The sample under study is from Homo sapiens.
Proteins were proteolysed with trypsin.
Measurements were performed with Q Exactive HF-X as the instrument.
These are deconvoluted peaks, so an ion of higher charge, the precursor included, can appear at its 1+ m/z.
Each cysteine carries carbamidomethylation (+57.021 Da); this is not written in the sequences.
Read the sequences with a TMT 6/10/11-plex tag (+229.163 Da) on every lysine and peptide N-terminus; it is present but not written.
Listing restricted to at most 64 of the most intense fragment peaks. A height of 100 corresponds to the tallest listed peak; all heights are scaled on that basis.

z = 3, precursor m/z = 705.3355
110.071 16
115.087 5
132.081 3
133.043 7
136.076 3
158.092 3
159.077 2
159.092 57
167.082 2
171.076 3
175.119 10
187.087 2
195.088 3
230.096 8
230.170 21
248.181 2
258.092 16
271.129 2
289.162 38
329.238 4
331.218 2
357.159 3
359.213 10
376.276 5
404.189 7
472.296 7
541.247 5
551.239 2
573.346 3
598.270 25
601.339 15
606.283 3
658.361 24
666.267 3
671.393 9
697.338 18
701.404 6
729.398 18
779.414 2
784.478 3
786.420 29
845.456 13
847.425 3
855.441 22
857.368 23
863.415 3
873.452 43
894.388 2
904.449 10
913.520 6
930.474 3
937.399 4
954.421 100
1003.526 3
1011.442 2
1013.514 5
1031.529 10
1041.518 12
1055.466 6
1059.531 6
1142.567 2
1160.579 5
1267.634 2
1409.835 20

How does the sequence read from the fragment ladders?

Precursor record: m/z 705.3355 | charge 3+ | neutral mass 2112.985 Da.

Series: y; read from: C-terminus; start: water plus a proton (19.018):
y1 175.119: +156.101 = R
y? 289.162: +114.043 = tentatively N, or G + G
y? 404.189: +115.027 = D
y? 541.247: +137.058 = H
y? 598.270: +57.023 = G
y? 697.338: +99.068 = V
y? 857.368: +160.030 = C(+57.02)
y? 954.421: +97.053 = P
y? 1055.466: +101.045 = T
Intact peptide (MH+) less the final y ion: 1058.53 = residues left unassigned

b ions in order from the N-terminus, measured from a proton (1.007):
b1 359.213: +358.206 = E with the terminal +229.16
b2 472.296: +113.083 = L/I
b3 601.339: +129.043 = E
b4 658.361: +57.022 = G
b5 729.398: +71.037 = A
b6 786.420: +57.022 = G
b7 873.452: +87.032 = S
b8 1059.531: +186.079 = W
b9 1160.579: +101.048 = T

The steps fix ELEGAGSWTPCVGHD[114.043 Da]R, where a mass stands for residues that they leave open. L = Leu or Ile.

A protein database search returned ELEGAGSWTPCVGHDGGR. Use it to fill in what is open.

114.043: GG, 114.043 by calculation
Calculated mass 2112.985 Da; observed 2112.985 Da.

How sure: 99%
Peaks accounted for: 175.119 [y1] | 289.162 [y3] | 404.189 [y4] | 541.247 [y5] | 271.129 [y5++] | 598.270 [y6] | 697.338 [y7] | 857.368 [y8] | 954.421 [y9] | 1055.466 [y10] | 359.213 [b1] | 472.296 [b2] | 601.339 [b3] | 658.361 [b4] | 729.398 [b5] | 786.420 [b6] | 873.452 [b7] | 1059.531 [b8] | 1160.579 [b9] | 158.092 [y1-NH3] | 937.399 [y9-NH3] | 855.441 [b7-H2O] | 1041.518 [b8-H2O] | 1142.567 [b9-H2O] | 331.218 [a1] | 573.346 [a3] | 701.404 [a5] | 845.456 [a7] | 1031.529 [a8] | 195.088 [int(GH)] | 230.096 [int(PC-CO)] | 258.092 [int(PC)] | 357.159 [int(PCV)] | 551.239 [int(PCVGH)] | 666.267 [int(PCVGHD)] | 110.071 [imm(H)] | 133.043 [imm(C(cam))] | 159.092 [imm(W)] | 230.170 [tag ion]